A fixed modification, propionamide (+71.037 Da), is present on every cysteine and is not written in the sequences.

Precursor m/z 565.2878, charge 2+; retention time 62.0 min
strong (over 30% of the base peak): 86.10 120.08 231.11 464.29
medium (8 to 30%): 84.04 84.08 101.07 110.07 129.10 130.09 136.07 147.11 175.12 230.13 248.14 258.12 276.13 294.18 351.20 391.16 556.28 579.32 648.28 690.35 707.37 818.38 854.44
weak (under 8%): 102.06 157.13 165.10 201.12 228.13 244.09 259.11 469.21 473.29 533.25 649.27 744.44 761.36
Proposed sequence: QFFQDIGFK, high
PTMs: none
Elemental formula: C55H76N12O14
Theoretical neutral mass: 1128.5604 Da
Explained intensity: 81%
Protein match: Lysosomal phospholipase A and acyltransferase (PLA2G15, Q8WMP9)
Organism: Bos taurus
Neutral mass: 1128.561 Da
Residues the ladder does not order: Q1-F2
Matched peaks:
84.04 immonium Q-17
84.08 immonium K-17
86.10 immonium L/I
101.07 a1
120.08 immonium F
129.10 y1-18
130.09 y1-17
147.11 y1
244.09 QD internal
248.14 a2
258.12 b2-18
259.11 b2-17
276.13 b2
294.18 y2
351.20 y3
391.16 FQD internal
464.29 y4
533.25 b4-18
556.28 precursor-18(2+)
579.32 y5
648.28 b5-18
690.35 y6-17
707.37 y6
761.36 b6-18
818.38 b7-18
854.44 y7

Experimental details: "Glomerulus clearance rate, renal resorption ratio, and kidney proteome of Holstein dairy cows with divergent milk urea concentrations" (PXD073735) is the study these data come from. Sample organism: Bos taurus. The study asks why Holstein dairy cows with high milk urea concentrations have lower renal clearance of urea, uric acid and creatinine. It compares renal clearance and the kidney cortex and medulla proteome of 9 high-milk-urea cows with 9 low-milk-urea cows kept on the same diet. enzyme=trypsin. Tandem mass spectra were obtained on Q Exactive HF.